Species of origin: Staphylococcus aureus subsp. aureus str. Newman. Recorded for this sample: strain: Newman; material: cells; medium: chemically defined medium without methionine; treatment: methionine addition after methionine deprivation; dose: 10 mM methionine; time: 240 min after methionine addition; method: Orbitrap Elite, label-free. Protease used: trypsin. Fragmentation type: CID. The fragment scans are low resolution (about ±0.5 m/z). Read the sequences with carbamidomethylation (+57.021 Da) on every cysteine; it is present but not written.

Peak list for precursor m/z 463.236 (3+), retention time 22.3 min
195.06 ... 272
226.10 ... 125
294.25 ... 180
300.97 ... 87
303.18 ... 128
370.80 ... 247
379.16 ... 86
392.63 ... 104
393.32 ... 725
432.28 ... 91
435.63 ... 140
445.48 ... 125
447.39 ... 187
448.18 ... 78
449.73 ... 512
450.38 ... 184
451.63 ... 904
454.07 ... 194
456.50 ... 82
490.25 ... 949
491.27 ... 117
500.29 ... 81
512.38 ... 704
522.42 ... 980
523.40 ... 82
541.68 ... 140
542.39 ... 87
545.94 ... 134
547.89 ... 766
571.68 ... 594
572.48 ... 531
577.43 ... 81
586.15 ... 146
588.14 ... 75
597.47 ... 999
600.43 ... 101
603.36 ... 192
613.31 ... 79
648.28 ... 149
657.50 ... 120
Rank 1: GHVAPGEHLPSMR
Assignment confidence: very high, 99%
Modifications: none
Calculated mass: 1386.6827 Da
Cleavages seen: 6 of 12
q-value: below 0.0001
Species: Staphylococcus aureus
Measured neutral mass: 1386.686 Da
Stretches of unproven order: G1-H2, P5-E7, P10-R13
Annotation:
- y4, 490.25
- y5, 603.36
- y6(2+), 370.80
- y9(2+), 512.38
- y10(2+), 547.89
- y11(2+), 597.47
- b2, 195.06
- b3, 294.25
- b7, 648.28
- b9(2+), 449.73
- y11-H2O(2+), 588.14
- b8(2+) or y3, 393.32
- y4 M+1, 491.27